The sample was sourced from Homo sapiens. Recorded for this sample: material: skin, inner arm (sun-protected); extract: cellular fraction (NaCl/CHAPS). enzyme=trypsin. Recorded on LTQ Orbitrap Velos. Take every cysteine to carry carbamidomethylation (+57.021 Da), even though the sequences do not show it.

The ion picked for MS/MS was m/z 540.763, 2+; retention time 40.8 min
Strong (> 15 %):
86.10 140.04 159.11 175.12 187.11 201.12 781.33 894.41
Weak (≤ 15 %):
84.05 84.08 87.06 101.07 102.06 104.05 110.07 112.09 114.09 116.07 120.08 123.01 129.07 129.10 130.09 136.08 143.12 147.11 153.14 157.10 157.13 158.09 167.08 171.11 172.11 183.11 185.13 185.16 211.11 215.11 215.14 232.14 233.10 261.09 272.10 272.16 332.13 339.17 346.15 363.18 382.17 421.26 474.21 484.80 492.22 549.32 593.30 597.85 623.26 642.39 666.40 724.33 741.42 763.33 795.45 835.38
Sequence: SVLGTMEMGR
Match probability: 99%
Calculated mass: 1079.5104 Da
Matched intensity: 64%
Measured neutral mass: 1079.511 Da
Peptide ends: one end was not made by the enzyme
Order taken from the database: S1-V2, G4-T5
Marked peaks: 84.05 -> Imm-E-H2O, 86.10 -> Imm-L/I, 102.06 -> Imm-E, 104.05 -> Imm-M, 112.09 -> Imm-R-NH3, 143.12 -> internal LG-CO, 158.09 -> y1-NH3, 159.11 -> a2, 171.11 -> internal LG, 175.12 -> y1, 187.11 -> b2, 215.11 -> y2-NH3, 232.14 -> y2, 233.10 -> internal TM, 261.09 -> internal ME, 272.16 -> internal LGT, 346.15 -> y3-NH3, 363.18 -> y3, 382.17 -> y7-H2O++, 474.21 -> y4-H2O, 492.22 -> y4, 623.26 -> y5, 763.33 -> y7-H2O, 781.33 -> y7, 894.41 -> y8